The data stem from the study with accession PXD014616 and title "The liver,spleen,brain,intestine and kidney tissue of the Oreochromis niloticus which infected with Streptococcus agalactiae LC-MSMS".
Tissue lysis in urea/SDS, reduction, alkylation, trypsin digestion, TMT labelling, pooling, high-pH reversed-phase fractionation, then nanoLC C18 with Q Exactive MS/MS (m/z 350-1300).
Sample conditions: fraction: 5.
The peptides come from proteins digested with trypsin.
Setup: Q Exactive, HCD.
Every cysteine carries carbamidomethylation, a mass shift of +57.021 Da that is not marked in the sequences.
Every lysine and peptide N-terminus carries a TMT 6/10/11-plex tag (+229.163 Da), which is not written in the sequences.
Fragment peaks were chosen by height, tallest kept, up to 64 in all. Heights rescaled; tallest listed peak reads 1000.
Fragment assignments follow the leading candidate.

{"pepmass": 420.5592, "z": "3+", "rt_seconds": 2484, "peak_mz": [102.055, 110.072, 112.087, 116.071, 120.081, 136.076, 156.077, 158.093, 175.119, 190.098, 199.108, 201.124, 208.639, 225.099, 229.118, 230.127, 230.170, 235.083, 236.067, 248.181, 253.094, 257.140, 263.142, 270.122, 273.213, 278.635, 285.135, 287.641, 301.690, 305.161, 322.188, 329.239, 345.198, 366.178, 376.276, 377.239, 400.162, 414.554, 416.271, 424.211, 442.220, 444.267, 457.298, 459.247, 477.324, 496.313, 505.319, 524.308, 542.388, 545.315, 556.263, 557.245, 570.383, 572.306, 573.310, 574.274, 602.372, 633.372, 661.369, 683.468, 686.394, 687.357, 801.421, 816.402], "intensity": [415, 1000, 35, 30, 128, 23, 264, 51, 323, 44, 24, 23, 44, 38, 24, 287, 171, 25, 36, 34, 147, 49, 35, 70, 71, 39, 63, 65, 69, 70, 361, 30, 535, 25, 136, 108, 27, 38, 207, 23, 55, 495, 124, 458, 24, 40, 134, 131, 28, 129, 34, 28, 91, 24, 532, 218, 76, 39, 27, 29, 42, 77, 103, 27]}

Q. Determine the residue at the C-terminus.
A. It is arginine (R).

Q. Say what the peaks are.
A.
| m/z | ion |
|---|---|
| 102.055 | imm E |
| 110.072 | imm H |
| 112.087 | imm R-NH3 |
| 120.081 | imm F |
| 158.093 | y1-NH3 |
| 175.119 | y1 |
| 201.124 | int. VE-CO |
| 225.099 | int. DH-CO |
| 229.118 | int. VE |
| 230.127 | y3++ |
| 230.170 | intact tag |
| 253.094 | int. DH |
| 257.140 | int. HF-CO |
| 278.635 | y4-H2O++ |
| 285.135 | int. HF |
| 287.641 | y4++ |
| 305.161 | y2-NH3 |
| 322.188 | y2 |
| 345.198 | b1 |
| 366.178 | int. LDH |
| 400.162 | int. DHF |
| 414.554 | prec-H2O+++ |
| 416.271 | a2 |
| 442.220 | y3-NH3 |
| 444.267 | b2 |
| 459.247 | y3 |
| 545.315 | a3 |
| 556.263 | y4-H2O |
| 557.245 | y4-NH3 |
| 573.310 | b3 |
| 574.274 | y4 |
| 686.394 | b4 |
| 687.357 | y5 |
| 801.421 | b5 |
| 816.402 | y6 |

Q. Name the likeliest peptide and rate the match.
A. DVELDHFR (secure, 99%)